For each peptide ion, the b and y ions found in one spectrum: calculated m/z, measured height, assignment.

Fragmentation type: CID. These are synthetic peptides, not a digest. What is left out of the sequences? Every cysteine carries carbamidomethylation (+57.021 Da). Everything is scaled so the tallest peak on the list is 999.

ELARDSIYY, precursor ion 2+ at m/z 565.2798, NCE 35
182.08 300 y1
243.13 20 b2
345.14 999 y2
393.21 20 b7++
444.22 30 y7++
458.23 70 y3
470.27 50 b4
474.74 579 b8++
500.76 20 y8++
545.26 60 y4
585.30 20 b5
660.29 20 y5
672.33 30 b6
785.42 869 b7
816.39 40 y6
887.43 100 y7
948.48 789 b8

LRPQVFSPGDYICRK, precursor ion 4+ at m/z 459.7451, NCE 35
192.78 10 y4+++
248.16 30 b4++
270.19 90 b2
297.69 360 b5++
336.84 100 y8+++
365.85 90 y9+++
367.25 20 b3
370.20 70 y5++
371.22 400 b6++
414.74 669 b7++
447.89 90 y11+++
495.30 210 b4
504.75 709 y8++
522.93 310 y13+++
548.27 969 y9++
549.29 240 b10++
574.96 30 y14+++
576.33 20 y4
594.37 300 b5
621.80 999 y10++
671.33 100 y11++
741.44 30 b6
828.47 20 b7

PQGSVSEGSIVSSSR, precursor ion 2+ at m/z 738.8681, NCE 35
226.12 130 b2
262.15 20 y2
283.14 100 b3
349.18 80 y3
370.17 70 b4
436.22 290 y4
469.24 80 b5
535.28 230 y5
556.27 40 b6
648.37 90 y6
685.32 110 b7
690.34 110 y14++
735.40 10 y7
792.42 559 y8
829.37 30 b9
921.46 290 y9
942.45 50 b10
1008.50 999 y10
1041.52 140 b11
1107.56 240 y11
1128.55 30 b12
1194.60 120 y12
1251.62 819 y13
1379.68 20 y14

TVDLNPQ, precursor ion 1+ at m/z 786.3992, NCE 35
244.13 290 y2
316.15 70 b3
358.17 120 y3
429.23 60 b4
471.26 20 y4
543.28 999 b5
586.28 70 y5
640.33 60 b6

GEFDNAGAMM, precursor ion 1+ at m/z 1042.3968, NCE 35
352.14 16 y3
449.17 48 b4
480.19 63 y5
563.21 63 b5
594.24 63 y6
634.25 222 b6
691.27 95 b7
709.26 159 y7
762.31 428 b8
856.33 127 y8
893.35 999 b9

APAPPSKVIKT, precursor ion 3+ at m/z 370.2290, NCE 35
120.07 61 y1
169.10 212 b2
230.66 61 y4++
240.13 61 b3
337.19 61 b4
361.24 545 y3
434.24 30 b5
435.28 454 y8++
460.31 91 y4
470.79 999 y9++
495.31 242 b10++
519.32 635 y10++
772.49 30 y7

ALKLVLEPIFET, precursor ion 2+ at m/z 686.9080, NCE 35
249.11 50 y2
313.22 20 b3
384.25 10 b7++
396.18 100 y3
426.31 40 b4
432.78 10 b8++
489.32 20 b9++
509.26 30 y4
525.38 300 b5
562.86 80 b10++
594.85 40 y10++
606.31 999 y5
627.38 749 b11++
638.46 579 b6
651.39 120 y11++
735.36 330 y6
767.50 929 b7
848.44 200 y7
864.56 50 b8
947.51 40 y8
977.64 350 b9
1060.59 90 y9
1124.71 220 b10
1188.69 20 y10
1253.75 40 b11

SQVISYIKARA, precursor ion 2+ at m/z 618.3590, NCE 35
216.10 380 b2
246.16 50 y2
315.17 430 b3
317.19 140 y3
361.22 20 y6++
404.74 80 y7++
428.25 90 b4
445.29 230 y4
460.27 10 b8++
461.28 220 y8++
495.78 10 b9++
510.81 539 y9++
515.28 70 b5
558.37 250 y5
573.84 420 b10++
574.84 220 y10++
678.35 50 b6
721.44 300 y6
791.43 90 b7
808.47 999 y7
919.52 20 b8
921.55 709 y8
990.56 30 b9
1020.62 340 y9

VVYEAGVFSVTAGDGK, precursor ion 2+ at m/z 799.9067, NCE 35
319.16 40 y3
362.21 30 b3
376.18 70 y4
447.22 120 y5
491.25 60 b4
548.27 320 y6
554.79 20 y12++
562.29 130 b5
619.31 160 b6
647.34 170 y7
700.84 410 y14++
718.38 460 b7
734.37 430 y8
750.37 10 y15++
865.45 240 b8
881.44 999 y9
952.48 90 b9
980.50 190 y10
1037.53 629 y11
1051.55 60 b10
1108.56 290 y12
1152.59 80 b11
1223.63 40 b12
1237.61 120 y13
1280.65 60 b13
1395.68 70 b14
1400.67 120 y14

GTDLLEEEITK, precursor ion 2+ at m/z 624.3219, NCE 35
248.16 120 y2
274.10 90 b3
310.17 10 y5++
361.24 110 y3
374.69 10 y6++
387.19 180 b4
431.23 20 y7++
487.77 10 y8++
490.29 200 y4
500.27 380 b5
545.29 40 y9++
595.81 10 y10++
619.33 40 y5
629.31 30 b6
748.37 999 y6
758.36 90 b7
861.46 579 y7
887.40 60 b8
974.54 90 y8
1000.48 130 b9
1089.57 90 y9
1101.53 100 b10

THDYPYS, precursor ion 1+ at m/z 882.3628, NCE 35
354.14 330 b3
366.17 140 y3
517.20 999 b4
529.23 160 y4
614.26 60 b5
644.26 30 y5
777.32 300 b6
781.32 40 y6